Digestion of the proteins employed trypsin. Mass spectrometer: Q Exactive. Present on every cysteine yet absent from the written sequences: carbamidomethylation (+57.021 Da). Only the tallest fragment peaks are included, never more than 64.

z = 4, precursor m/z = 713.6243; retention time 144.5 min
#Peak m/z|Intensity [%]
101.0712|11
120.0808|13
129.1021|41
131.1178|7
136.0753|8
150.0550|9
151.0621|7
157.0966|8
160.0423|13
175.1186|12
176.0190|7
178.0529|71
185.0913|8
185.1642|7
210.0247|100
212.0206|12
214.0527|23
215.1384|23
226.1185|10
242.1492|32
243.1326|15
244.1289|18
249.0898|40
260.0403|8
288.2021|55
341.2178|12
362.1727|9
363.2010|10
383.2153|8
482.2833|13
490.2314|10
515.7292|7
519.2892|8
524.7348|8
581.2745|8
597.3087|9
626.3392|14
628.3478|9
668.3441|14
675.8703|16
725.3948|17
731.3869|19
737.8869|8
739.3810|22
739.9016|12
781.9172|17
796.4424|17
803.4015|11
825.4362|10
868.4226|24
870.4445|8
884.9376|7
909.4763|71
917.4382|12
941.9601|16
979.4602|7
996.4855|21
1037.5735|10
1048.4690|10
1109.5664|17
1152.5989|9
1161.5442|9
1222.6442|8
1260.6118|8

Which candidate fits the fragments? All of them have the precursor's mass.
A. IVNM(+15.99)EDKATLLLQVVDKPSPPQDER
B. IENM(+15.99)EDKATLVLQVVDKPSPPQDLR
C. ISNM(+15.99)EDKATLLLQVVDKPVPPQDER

B = IENM(+15.99)EDKATLVLQVVDKPSPPQDLR.

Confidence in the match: high
Assigned peaks: 909.48 [y8] | 288.20 [y2] | 215.14 [a2] | 731.39 [y13-NH3^2] | 725.39 [y6] | 796.44 [y14^2] | 675.87 [y12^2] | 243.13 [b2] | 626.34 [y11^2] | 175.12 [y1] | 739.90 [y13^2] | 341.22 [int VLQ] | 101.07 [Q immonium] | 1048.47 [b9] | 1037.57 [y9] | 363.20 [y6^2] | 1161.54 [b10] | 1152.60 [y10] | 524.73 [b9^2] | 519.29 [y9^2] | 1260.61 [b11] | 581.27 [b10^2] | 515.73 [b9-H2O^2]
Looks chimeric with: TM(+15.99)IQSPSGVILQEAADVHAR, 3+, precursor 713.70. Ions: 249.09 [b2] | 362.17 [b3] | 383.22 [y3] | 482.28 [y4] | 490.23 [b4] | 597.31 [y5] | 668.34 [y6] | 739.38 [y7] | 868.42 [y8] | 917.44 [b9] | 996.49 [y9] | 1109.57 [y10] | 1222.64 [y11]